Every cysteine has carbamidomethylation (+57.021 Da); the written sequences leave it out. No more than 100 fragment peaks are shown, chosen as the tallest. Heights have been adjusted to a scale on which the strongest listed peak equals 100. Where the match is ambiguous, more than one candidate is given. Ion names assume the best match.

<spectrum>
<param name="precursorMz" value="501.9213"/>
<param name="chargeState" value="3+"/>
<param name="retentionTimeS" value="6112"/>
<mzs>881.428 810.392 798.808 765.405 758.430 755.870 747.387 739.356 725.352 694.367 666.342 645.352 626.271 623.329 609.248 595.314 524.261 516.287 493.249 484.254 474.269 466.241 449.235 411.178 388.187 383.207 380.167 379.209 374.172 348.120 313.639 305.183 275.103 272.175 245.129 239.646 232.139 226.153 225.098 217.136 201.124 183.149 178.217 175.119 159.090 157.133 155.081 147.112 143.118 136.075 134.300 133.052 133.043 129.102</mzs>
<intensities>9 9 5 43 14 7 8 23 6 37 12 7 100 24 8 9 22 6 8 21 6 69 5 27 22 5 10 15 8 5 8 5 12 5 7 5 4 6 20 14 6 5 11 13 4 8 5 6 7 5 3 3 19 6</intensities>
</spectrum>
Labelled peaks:
175.119 → y1 +R
232.139 → y2 +G
379.209 → y3 +F
466.241 → y4 +S
626.271 → y5 +C
313.639 → y5(2+)
739.356 → y6 +L
810.392 → y7 +A
881.428 → y8 +A
225.098 → b2 +SH
411.178 → b3 +W
524.261 → b4 +L
623.329 → b5 +V
694.367 → b6 +A
765.405 → b7 +A
383.207 → b7(2+)
609.248 → y5-NH3
747.387 → b7-H2O
133.043 → Imm-C(cam)
159.090 → Imm-W
Peptide: SHWLVAALCSFGR
Confidence: almost certain, 99%
PTMs: only the fixed ones
Theoretical neutral mass: 1502.7453 Da
Explained intensity: 63%
Backbone bonds with an ion: 11 of 12
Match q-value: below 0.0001
Source protein: Bcl-2-related ovarian killer protein (BOK, Q9UMX3)
Measured neutral mass: 1502.742 Da
Order not shown by the fragments: S1-H2

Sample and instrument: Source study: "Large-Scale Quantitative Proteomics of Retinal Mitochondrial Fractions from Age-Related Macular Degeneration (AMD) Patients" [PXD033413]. organism=Homo sapiens. The sample: material: retinal pigment epithelium, organelle-enriched fraction; clinical group: no AMD (Minnesota Grading System stage 1). The protease here was trypsin. Instrument for these spectra: Orbitrap Fusion Lumos.